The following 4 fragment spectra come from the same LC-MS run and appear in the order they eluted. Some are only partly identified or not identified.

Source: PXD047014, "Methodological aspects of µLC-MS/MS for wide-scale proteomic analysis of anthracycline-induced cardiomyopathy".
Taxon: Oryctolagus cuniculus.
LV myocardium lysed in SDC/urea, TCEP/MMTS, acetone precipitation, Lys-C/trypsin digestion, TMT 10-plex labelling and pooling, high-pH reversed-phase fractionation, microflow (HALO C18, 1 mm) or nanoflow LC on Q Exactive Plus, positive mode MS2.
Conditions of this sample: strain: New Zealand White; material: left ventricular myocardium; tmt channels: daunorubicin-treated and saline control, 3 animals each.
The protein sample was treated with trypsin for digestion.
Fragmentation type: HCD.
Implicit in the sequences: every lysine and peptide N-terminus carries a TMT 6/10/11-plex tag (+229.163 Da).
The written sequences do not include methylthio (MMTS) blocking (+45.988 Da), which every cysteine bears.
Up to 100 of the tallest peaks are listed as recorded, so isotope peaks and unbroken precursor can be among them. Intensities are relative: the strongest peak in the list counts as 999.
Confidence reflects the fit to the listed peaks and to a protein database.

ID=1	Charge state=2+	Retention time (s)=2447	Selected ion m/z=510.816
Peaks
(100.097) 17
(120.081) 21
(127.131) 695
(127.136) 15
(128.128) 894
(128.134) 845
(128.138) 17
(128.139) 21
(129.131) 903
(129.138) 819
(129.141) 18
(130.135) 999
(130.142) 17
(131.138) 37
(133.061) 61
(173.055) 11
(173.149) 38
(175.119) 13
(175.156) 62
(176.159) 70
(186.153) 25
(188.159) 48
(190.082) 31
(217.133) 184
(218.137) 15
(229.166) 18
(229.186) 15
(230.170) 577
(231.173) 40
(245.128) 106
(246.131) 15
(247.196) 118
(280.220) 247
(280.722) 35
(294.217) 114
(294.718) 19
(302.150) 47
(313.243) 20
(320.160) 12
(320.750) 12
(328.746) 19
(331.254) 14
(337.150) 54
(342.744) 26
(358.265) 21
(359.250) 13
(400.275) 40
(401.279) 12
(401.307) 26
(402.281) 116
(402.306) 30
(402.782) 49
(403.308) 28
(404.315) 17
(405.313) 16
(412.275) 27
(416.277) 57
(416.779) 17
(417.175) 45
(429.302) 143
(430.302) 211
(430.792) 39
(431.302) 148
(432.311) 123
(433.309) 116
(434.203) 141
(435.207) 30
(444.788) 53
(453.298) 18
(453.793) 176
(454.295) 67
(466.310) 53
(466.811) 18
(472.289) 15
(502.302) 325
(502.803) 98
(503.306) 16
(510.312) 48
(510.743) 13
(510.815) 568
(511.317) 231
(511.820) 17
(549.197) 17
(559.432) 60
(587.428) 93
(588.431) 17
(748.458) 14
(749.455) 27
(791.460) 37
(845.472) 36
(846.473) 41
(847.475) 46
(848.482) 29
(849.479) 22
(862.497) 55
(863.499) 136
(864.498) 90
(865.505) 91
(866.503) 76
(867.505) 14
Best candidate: no reliable match

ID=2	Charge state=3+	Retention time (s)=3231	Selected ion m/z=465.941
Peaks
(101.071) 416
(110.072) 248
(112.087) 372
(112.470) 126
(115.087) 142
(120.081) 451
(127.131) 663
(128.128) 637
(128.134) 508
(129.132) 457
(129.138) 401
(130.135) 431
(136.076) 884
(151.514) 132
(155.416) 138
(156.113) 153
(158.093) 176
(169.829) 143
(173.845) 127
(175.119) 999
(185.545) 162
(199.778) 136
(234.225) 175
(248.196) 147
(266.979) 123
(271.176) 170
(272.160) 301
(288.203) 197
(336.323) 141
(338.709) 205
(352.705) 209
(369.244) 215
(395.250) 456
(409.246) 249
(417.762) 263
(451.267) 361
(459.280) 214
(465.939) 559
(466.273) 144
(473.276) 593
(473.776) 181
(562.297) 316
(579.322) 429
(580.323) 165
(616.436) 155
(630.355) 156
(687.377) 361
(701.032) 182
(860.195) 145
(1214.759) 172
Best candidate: RFNGLQYLR
Estimated probability: 99%
Next best: none
Calculated mass: 1394.7986 Da; Protein's organism: Oryctolagus cuniculus
Identified fragments: 101.071 [immonium Q], 112.087 [immonium R-NH3], 120.081 [immonium F], 127.131 [tag reporter], 128.128 [tag reporter], 128.134 [tag reporter], 129.132 [tag reporter], 129.138 [tag reporter], 130.135 [tag reporter], 136.076 [immonium Y], 158.093 [y(1)-NH3], 175.119 [y(1)], 271.176 [y(2)-NH3], 288.203 [y(2)], 352.705 [b(4)++], 409.246 [b(5)++], 451.267 [y(3)], 465.939 [parent+++], 466.273 [parent+++ isotope], 473.276 [b(6)++], 473.776 [b(6)++ isotope], 562.297 [y(4)-NH3], 579.322 [y(4)], 580.323 [y(4) isotope], 630.355 [b(3)-NH3], 687.377 [b(4)-NH3]

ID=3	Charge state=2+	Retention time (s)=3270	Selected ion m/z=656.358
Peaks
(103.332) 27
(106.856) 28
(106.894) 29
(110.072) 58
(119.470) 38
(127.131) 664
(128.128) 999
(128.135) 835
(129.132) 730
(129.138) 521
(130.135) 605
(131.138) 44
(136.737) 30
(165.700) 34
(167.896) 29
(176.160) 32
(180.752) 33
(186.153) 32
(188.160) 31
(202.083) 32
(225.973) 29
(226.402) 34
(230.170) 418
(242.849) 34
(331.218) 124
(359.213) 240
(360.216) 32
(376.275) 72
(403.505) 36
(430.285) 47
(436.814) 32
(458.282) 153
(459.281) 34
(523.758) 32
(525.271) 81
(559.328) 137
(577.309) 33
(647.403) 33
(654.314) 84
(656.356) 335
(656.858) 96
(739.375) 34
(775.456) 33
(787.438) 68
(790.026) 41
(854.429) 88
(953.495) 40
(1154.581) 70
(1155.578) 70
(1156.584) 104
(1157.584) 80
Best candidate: EVTVECK
Estimated probability: 98%
Next best: none
Calculated mass: 1310.6980 Da; Protein's organism: Oryctolagus cuniculus
Identified fragments: 127.131 [tag reporter], 128.128 [tag reporter], 128.135 [tag reporter], 129.132 [tag reporter], 129.138 [tag reporter], 130.135 [tag reporter], 131.138 [tag reporter], 230.170 [whole tag], 331.218 [a(1)], 359.213 [b(1)], 360.216 [b(1) isotope], 376.275 [y(1)], 430.285 [a(2)], 458.282 [b(2)], 459.281 [b(2) isotope], 525.271 [y(2)], 559.328 [b(3)], 654.314 [y(3)], 656.356 [parent++], 656.858 [parent++ isotope], 787.438 [b(5)], 854.429 [y(5)], 953.495 [y(6)]

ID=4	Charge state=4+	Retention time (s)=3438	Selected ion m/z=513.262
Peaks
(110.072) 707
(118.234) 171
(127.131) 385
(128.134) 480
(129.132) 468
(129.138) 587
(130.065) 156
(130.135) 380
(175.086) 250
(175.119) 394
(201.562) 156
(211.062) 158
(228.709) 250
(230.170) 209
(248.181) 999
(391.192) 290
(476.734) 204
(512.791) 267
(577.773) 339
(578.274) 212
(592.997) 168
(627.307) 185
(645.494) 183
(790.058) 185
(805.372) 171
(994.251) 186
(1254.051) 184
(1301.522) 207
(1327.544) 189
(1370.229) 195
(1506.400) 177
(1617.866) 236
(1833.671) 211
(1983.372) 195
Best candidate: unidentified